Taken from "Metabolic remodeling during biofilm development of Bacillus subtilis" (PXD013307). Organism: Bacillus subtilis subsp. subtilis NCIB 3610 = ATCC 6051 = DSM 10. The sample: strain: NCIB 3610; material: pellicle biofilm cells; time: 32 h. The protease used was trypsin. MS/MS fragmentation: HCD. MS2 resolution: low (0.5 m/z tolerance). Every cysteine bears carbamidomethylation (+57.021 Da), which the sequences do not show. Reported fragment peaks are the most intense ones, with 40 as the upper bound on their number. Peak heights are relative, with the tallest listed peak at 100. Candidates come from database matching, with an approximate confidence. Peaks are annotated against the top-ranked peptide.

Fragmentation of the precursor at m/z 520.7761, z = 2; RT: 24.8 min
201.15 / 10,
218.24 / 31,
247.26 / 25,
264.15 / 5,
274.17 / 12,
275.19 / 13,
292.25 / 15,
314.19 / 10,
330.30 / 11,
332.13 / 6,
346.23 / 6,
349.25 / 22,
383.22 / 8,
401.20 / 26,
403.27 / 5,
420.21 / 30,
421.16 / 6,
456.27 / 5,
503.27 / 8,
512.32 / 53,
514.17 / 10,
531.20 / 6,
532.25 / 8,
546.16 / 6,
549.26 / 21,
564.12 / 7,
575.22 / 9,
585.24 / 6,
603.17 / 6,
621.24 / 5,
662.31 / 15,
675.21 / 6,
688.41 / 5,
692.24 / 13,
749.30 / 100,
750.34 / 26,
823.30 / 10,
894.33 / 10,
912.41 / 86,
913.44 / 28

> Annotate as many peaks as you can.
201.15 [y2-NH3]; 218.24 [y2]; 264.15 [a2]; 274.17 [b2-H2O]; 275.19 [b2-NH3 or y5 2+]; 292.25 [b2]; 332.13 [y3-NH3]; 349.25 [y3]; 420.21 [y4]; 421.16 [y4 iso1]; 531.20 [y5-H2O]; 532.25 [y5-NH3]; 549.26 [y5]; 603.17 [b5-H2O]; 621.24 [b5]; 662.31 [y6]; 675.21 [b6-NH3]; 692.24 [b6]; 749.30 [y7]; 750.34 [y7 iso1]; 823.30 [b7]; 894.33 [b8]; 912.41 [y8]; 913.44 [y8 iso1]

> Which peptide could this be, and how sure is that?
#1 KYSIEAMAK: confident

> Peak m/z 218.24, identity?
Peak m/z 218.24 -> y2: the last 2 residues (AK), charge 1+.

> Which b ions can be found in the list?
b2, b5, b6, b7 and b8.

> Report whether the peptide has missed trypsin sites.
The sequence shows 1: after K1.